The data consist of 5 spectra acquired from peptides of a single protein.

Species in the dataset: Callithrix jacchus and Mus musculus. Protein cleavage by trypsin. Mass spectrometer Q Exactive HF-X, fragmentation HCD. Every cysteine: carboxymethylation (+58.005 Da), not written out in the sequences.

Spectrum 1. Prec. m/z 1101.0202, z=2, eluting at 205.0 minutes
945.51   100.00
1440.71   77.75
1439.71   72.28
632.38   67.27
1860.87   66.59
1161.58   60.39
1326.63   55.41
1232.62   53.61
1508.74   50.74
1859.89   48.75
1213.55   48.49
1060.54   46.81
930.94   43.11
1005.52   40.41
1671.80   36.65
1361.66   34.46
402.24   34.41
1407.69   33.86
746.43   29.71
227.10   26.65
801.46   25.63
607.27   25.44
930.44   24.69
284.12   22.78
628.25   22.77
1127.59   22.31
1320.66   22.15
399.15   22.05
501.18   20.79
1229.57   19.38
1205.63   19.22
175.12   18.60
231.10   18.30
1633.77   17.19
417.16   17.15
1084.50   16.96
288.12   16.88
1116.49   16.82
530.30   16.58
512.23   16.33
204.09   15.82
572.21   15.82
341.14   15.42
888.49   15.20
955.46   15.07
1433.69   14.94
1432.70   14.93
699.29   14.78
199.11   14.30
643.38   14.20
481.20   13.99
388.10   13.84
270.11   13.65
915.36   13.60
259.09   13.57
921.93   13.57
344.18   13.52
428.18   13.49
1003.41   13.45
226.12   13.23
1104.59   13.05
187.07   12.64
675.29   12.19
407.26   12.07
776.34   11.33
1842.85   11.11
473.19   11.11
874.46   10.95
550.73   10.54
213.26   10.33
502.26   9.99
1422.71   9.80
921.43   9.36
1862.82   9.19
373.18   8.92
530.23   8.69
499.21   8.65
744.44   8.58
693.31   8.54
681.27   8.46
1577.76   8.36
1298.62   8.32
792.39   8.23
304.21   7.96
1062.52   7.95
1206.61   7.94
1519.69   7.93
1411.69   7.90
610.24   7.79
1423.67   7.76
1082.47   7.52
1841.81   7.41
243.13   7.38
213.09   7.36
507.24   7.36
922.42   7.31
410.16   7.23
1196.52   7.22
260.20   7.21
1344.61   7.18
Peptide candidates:
1) GETELYTSDTVMQNPQFIK [99%]
Assigned peaks: {"187.07": "b2", "260.20": "y2", "270.11": "b3-H2O", "288.12": "b3", "344.18": "int(TEL)", "399.15": "b4-H2O", "407.26": "y3", "417.16": "b4", "512.23": "b5-H2O", "632.38": "y5", "675.29": "b6-H2O", "693.31": "b6", "776.34": "b7-H2O", "1005.52": "y8", "1104.59": "y9", "1196.52": "b11", "1205.63": "y10", "1320.66": "y11", "1407.69": "y12", "1508.74": "y13", "1671.80": "y14"}

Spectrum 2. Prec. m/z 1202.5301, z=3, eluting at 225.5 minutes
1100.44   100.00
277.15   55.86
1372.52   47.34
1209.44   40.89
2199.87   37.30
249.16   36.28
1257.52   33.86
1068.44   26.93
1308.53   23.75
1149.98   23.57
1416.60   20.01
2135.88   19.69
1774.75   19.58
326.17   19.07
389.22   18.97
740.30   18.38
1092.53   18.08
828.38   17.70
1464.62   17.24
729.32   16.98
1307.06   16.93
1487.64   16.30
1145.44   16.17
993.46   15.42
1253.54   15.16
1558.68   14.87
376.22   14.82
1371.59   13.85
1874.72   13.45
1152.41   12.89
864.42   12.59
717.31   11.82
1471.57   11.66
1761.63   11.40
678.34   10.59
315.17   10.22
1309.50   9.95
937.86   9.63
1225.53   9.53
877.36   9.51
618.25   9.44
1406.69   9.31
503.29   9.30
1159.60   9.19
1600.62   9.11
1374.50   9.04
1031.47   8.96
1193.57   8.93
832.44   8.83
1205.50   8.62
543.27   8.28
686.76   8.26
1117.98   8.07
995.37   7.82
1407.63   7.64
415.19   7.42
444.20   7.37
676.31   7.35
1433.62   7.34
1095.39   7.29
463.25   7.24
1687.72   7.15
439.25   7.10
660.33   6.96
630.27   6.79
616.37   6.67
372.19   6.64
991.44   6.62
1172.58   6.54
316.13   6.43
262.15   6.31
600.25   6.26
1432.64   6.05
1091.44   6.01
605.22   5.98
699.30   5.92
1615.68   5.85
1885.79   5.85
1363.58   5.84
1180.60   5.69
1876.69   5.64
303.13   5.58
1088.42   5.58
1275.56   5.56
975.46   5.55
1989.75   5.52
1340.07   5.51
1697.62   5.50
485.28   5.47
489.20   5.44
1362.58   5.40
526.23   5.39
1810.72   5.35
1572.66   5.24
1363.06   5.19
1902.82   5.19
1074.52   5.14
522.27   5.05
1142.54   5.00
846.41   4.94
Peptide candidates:
1) LYVSSQWEVSQVPLDLCEVYGGGCHGCLM[+15.9949]SR [99%]
Assigned peaks: {"249.16": "a2", "262.15": "y2", "277.15": "b2", "303.13": "int(SSQ)", "316.13": "int(WE)", "326.17": "int(PLD)", "376.22": "b3", "415.19": "int(WEV)", "439.25": "int(PLDL)", "463.25": "b4", "489.20": "int(SSQW)", "522.27": "y4", "605.22": "y11++", "660.33": "b6-H2O", "676.31": "y6-CH4SO", "678.34": "b6", "686.76": "y12++", "740.30": "y6", "846.41": "b7-H2O", "864.42": "b7", "877.36": "y7", "937.86": "y16++", "975.46": "b8-H2O", "993.46": "b8", "995.37": "y17++", "1068.44": "y19-CH4SO++", "1074.52": "b9-H2O", "1088.42": "y10-CH4SO", "1091.44": "y19-H2O++", "1092.53": "b9", "1095.39": "y9", "1100.44": "y19++", "1117.98": "y20-CH4SO++", "1145.44": "y11-CH4SO", "1149.98": "y20++", "1152.41": "y10", "1205.50": "y21-NH3++", "1209.44": "y11", "1225.53": "y22-CH4SO++", "1257.52": "y22++", "1307.06": "y23++", "1362.58": "y24-H2O++", "1363.06": "y24-NH3++", "1371.59": "y24++", "1372.52": "y12", "1406.69": "b12", "1433.62": "b25++", "1464.62": "y25++", "1471.57": "y13", "1600.62": "y14", "1615.68": "y28++", "1697.62": "y15-CH4SO", "1761.63": "y15", "1810.72": "y16-CH4SO", "1874.72": "y16", "1989.75": "y17", "2135.88": "y19-CH4SO", "2199.87": "y19"}

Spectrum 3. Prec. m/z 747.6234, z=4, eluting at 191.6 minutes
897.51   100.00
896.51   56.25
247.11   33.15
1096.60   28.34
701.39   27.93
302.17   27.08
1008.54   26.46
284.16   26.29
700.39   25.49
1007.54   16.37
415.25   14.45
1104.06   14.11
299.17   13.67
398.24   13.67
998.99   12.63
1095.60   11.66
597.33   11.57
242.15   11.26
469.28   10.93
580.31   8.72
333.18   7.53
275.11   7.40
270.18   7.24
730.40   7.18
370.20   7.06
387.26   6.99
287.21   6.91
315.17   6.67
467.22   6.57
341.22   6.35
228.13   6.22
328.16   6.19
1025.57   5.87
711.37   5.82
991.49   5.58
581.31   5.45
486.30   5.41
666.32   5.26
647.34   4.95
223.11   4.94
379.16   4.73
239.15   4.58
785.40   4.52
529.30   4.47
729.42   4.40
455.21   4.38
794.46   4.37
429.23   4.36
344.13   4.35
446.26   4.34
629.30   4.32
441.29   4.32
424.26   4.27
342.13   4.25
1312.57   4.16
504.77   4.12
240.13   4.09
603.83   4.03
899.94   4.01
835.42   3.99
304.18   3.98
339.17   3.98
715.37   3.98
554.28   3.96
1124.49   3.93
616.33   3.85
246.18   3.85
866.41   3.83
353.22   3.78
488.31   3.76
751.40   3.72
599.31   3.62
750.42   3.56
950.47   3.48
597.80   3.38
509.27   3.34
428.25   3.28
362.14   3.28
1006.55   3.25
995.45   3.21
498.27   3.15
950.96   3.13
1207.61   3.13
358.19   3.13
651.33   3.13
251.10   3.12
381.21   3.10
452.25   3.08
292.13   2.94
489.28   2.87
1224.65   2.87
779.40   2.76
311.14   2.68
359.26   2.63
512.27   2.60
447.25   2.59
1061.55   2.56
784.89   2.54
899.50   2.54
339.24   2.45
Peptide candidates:
1) CLSYQKPIPTETFQVADRHPEVSQR [99%]
Assigned peaks: {"247.11": "a2", "275.11": "b2", "344.13": "b3-H2O", "358.19": "y6++", "362.14": "b3", "489.28": "y4", "504.77": "y8++", "597.80": "y10++", "647.34": "y11++", "666.32": "y17+++", "711.37": "y12++", "715.37": "y6", "784.89": "y13++", "835.42": "y14++", "899.94": "y15++", "950.47": "y16++", "991.49": "b8", "998.99": "y17++", "1008.54": "y8", "1104.06": "y19++"}
Likely also present: VGLQAQPVPDEIVK, 2+, precursor 746.92. Ions: y2 246.18, b3 270.18, y3 359.26, b4 398.24, b5 469.28, y4 488.31, b6 597.33, y6 700.39, y8 896.51

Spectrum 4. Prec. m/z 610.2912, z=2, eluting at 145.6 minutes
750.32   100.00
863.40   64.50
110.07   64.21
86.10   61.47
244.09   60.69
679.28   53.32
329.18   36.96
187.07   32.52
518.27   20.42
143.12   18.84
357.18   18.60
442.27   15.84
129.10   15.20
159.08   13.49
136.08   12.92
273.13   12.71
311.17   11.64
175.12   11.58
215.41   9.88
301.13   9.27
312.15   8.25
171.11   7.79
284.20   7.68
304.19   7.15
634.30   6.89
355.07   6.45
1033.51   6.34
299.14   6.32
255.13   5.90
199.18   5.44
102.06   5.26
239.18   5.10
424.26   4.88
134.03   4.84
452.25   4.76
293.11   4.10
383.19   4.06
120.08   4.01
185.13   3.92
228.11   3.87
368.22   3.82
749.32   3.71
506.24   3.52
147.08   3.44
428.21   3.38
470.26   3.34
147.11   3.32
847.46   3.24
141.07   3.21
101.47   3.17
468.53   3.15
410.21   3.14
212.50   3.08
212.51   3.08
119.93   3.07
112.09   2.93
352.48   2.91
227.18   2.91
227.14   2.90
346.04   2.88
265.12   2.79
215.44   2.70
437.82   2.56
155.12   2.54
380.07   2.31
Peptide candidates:
1) GEGLLACGTNAR [99%]
Assigned peaks: {"86.10": "imm(L/I)", "102.06": "imm(E)", "112.09": "imm(R-NH3)", "143.12": "int(GL-CO)", "159.08": "a2", "171.11": "int(GL)", "175.12": "y1", "185.13": "int(LA)", "187.07": "b2", "199.18": "int(LL-CO)", "227.18": "int(LL)", "244.09": "b3", "284.20": "int(GLL)", "329.18": "a4", "357.18": "b4", "442.27": "a5", "452.25": "b5-H2O", "470.26": "b5", "518.27": "y5", "679.28": "y6", "750.32": "y7", "863.40": "y8", "1033.51": "y10"}

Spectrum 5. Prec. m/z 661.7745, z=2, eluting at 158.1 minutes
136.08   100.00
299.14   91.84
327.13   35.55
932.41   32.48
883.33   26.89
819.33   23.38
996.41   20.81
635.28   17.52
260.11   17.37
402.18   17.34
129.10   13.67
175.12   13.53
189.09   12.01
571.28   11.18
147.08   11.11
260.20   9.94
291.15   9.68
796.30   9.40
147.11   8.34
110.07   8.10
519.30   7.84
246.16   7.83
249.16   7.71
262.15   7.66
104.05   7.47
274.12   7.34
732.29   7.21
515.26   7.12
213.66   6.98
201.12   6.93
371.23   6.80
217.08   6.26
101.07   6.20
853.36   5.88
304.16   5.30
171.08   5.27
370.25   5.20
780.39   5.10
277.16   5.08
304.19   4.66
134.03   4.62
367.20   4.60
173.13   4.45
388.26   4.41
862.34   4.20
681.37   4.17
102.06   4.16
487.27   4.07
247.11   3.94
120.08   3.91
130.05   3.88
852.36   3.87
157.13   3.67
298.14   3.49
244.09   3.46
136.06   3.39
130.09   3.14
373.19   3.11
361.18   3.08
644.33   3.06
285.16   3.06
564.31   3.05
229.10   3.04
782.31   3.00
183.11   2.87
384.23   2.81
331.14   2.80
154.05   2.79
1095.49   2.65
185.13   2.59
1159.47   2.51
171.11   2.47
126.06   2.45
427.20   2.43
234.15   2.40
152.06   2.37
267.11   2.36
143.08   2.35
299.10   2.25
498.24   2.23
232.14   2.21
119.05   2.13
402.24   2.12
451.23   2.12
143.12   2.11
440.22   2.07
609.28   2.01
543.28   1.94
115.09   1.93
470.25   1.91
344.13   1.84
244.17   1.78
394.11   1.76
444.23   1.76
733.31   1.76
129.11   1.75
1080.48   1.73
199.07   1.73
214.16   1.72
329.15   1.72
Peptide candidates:
1) YYLSCPM[+15.9949]ESR [99%]
Assigned peaks: {"102.06": "imm(E)", "104.05": "imm(M)", "129.11": "imm(R)", "136.08": "imm(Y)", "173.13": "int(LS-CO)", "175.12": "y1", "183.11": "int(LS-H2O)", "189.09": "int(ES-CO)", "199.07": "int(ES-H2O)", "201.12": "int(LS)", "217.08": "int(ES)", "249.16": "int(YL-CO)", "262.15": "y2", "277.16": "int(YL)", "299.14": "a2", "327.13": "b2", "440.22": "b3", "571.28": "y5-CH4SO", "635.28": "y5", "796.30": "y6", "819.33": "y7-CH4SO", "883.33": "y7", "932.41": "y8-CH4SO", "996.41": "y8", "1159.47": "y9"}

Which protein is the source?
Semaphorin-7A (SEMA7A, U3NLN1, Callithrix jacchus).

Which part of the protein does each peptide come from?
GEGLLACGTNAR (133-144), GETELYTSDTVMQNPQFIK (204-222), CLSYQKPIPTETFQVADRHPEVSQR (362-386), LYVSSQWEVSQVPLDLCEVYGGGCHGCLMSR (473-503), YYLSCPMESR (558-567).

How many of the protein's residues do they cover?
97 of its 662 residues (15%).